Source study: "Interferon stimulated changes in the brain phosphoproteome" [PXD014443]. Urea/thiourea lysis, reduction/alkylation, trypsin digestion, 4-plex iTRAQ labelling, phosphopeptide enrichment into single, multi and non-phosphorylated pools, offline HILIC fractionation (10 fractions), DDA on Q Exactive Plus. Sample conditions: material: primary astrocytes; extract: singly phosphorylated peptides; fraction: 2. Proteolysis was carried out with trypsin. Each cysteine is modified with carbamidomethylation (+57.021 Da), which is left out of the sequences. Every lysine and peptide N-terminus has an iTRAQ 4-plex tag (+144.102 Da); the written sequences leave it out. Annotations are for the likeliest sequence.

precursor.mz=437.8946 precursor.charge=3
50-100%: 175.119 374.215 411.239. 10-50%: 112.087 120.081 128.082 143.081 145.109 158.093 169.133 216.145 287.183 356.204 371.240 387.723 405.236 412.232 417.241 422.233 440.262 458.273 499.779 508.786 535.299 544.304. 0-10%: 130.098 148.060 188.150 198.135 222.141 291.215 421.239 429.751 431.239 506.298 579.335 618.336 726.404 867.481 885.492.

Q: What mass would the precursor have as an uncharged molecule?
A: Computed: 1310.662 Da. Method: (m/z − 1.00728) × 3.

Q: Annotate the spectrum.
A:
175.119: y1
371.240: y3
216.145: b1
287.183: b2
374.215: b3
618.336: b5
387.723: b6++
158.093: y1-NH3
440.262: y4-H3PO4
499.779: y9-H3PO4++
356.204: b3-H2O
422.233: b7-H3PO4++
188.150: a1
405.236: p-H3PO4+++
112.087: Imm-R-NH3
120.081: Imm-F
145.109: whole tag

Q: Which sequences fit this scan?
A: AASPFRS(ph)PVR, probable, 95%

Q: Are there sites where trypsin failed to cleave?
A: 1 skipped, after R6.

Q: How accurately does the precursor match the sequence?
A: The theoretical value, m/z 437.8946, yields a relative error of +0.1 ppm.

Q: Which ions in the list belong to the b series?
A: b1, b2, b3, b5 and b6.